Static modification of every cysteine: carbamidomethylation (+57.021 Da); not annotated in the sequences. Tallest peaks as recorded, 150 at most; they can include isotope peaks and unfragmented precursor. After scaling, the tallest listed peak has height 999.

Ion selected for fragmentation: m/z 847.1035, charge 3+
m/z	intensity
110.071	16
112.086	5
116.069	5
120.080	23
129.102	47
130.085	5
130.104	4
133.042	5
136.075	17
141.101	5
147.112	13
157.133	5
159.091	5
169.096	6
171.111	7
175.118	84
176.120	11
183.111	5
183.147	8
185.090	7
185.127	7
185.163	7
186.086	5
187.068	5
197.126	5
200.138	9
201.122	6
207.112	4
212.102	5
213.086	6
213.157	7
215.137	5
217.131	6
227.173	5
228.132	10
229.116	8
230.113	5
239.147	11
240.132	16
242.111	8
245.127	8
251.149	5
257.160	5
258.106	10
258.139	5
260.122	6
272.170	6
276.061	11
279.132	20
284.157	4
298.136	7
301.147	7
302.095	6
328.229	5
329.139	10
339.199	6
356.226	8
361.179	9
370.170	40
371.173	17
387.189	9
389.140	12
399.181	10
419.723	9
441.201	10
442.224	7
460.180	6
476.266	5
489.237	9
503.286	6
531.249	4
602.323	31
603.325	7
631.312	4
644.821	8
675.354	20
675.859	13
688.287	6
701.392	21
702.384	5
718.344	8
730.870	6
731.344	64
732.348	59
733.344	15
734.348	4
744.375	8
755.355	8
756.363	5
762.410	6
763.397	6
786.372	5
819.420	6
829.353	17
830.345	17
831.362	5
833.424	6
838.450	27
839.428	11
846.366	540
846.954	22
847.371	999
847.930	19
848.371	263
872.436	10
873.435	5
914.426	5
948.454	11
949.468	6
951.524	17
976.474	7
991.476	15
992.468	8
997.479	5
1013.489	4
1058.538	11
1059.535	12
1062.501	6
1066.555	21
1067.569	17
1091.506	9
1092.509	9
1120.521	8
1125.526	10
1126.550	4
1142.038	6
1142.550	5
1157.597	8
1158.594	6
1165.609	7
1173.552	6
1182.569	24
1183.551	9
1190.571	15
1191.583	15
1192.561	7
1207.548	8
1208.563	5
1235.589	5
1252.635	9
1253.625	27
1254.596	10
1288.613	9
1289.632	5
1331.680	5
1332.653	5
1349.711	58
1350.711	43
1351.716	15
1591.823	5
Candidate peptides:
1. KQVFSTAADNQPSVDIHVLQGER: 99%
Modified residues: none | Calculated monoisotopic mass: 2538.2827 Da | Matched intensity: 18% | Cleavages seen: 17 of 22 | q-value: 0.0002
Assignments: imm. H = 110.071; imm. R-NH3 = 112.086; b2-H2O(2+) = 120.080; y1 = 175.118; y1 iso1 = 176.120; b2-H2O = 239.147; b2-NH3 = 240.132; STA-H2O internal = 242.111; y4(2+) = 245.127; b2 = 257.160; AAD internal = 258.106; STA internal = 260.122; PSV internal = 284.157; a3 = 328.229; b3-NH3 = 339.199; b3 = 356.226; y3 = 361.179; PSVD internal = 399.181; y7(2+) = 419.723; y8(2+) = 476.266; y4 = 489.237; b4 = 503.286; y5 = 602.323; y5 iso1 = 603.325; y12(2+) = 675.354; y12(2+) iso1 = 675.859; y6 = 701.392; y13-NH3(2+) = 730.870; b7 = 762.410; b15-NH3(2+) = 786.372; y7 = 838.450; b9 = 948.454; y8 = 951.524; b10 = 1062.501; y9 = 1066.555; y10 = 1165.609; b11-NH3 = 1173.552; b11 = 1190.571; b11 iso1 = 1191.583; y11 = 1252.635; y12-H2O = 1331.680; y12 = 1349.711; y12 iso1 = 1350.711; y12 iso2 = 1351.716; y14 = 1591.823

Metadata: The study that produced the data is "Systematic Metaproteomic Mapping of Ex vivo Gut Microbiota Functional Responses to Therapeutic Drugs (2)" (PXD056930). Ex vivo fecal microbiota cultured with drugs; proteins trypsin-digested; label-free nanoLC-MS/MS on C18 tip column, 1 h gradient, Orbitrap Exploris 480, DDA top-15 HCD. Experimental condition: organism: human gut metagenome; material: feces (ex vivo cultured gut microbiota). Cleaved with trypsin. Data were collected with HCD fragmentation on Orbitrap Exploris 480.